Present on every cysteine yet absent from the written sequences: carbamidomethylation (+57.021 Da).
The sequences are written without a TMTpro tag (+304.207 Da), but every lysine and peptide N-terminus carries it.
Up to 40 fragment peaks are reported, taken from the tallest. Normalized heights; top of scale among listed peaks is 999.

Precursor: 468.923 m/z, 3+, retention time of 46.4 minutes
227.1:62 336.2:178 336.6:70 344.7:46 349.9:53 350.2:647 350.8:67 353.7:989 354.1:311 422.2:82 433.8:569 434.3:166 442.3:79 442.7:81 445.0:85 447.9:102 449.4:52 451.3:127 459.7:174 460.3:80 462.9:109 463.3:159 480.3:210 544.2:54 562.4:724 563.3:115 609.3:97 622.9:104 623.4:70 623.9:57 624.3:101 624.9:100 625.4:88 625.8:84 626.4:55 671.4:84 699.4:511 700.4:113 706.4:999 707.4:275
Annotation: y4 at 480.3, y5 at 609.3, y6 at 706.4, y6(2+) at 353.7, y7(2+) at 422.2, b3 at 562.4, b4 at 699.4, b4(2+) at 350.2, y6-H2O(2+) at 344.7, a4 at 671.4, b3 isotope at 563.3, b4 isotope at 700.4, y6 isotope at 707.4
Top hit: VSAHPEFASR, likely
Measured neutral mass: 1403.747 Da

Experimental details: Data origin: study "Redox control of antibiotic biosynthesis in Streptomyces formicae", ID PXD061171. Sample: Streptomyces formicae. Digestion protease: trypsin. Instrument and fragmentation method: Orbitrap Eclipse, CID. Low-resolution MS/MS; allow 0.5 m/z on fragment masses.